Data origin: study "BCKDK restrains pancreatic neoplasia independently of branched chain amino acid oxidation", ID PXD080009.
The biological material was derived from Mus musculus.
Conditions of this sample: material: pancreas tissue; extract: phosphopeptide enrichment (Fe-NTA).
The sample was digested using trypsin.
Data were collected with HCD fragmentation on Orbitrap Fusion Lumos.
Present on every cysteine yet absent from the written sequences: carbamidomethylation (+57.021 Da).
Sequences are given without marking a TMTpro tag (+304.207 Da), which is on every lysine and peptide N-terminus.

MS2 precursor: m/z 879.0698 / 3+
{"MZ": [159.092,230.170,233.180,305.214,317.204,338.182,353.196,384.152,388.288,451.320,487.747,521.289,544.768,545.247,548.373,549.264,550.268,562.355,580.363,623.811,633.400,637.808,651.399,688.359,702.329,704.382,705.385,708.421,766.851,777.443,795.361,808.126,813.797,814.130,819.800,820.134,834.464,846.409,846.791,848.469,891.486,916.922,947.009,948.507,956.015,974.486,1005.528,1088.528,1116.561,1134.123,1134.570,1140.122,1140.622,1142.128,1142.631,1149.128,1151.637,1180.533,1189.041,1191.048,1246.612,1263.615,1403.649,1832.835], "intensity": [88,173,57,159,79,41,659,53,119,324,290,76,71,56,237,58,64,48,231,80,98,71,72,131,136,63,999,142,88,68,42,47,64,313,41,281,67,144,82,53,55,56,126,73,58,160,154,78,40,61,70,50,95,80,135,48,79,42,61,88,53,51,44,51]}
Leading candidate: REDPGDNWEEGGGGS(ph)GAEK
Reliability: 0.99
Monoisotopic mass: 2634.1844 Da; Precursor mass error: +1.2 ppm; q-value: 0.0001; Protein: Protein CDV3 (Cdv3, Q4VAA2); Protein positions: 141-159; Protein's organism: Mus musculus; Order not shown by the fragments: R1-D3, P4-D6, G12-S15
Fragment annotation:
159.092: imm W
305.214: cleaved tag
353.196: b3^2+
384.152: int(PGDN)
451.320: y1
487.747: b6^2+
544.768: b7^2+
562.355: y2-18
580.363: y2
637.808: b8^2+
651.399: y3
688.359: b3-17
702.329: b9^2+
705.385: b3
708.421: y4
766.851: b10^2+
777.443: y5-98
795.361: b11^2+
834.464: y6-98
846.409: prec-98^3+
891.486: y7-98
916.922: y16-98^2+
948.507: y8-98
974.486: b6
1005.528: y9-98
1088.528: b7
1134.570: y10-98
1263.615: y11-98
1403.649: b9
1832.835: y16-98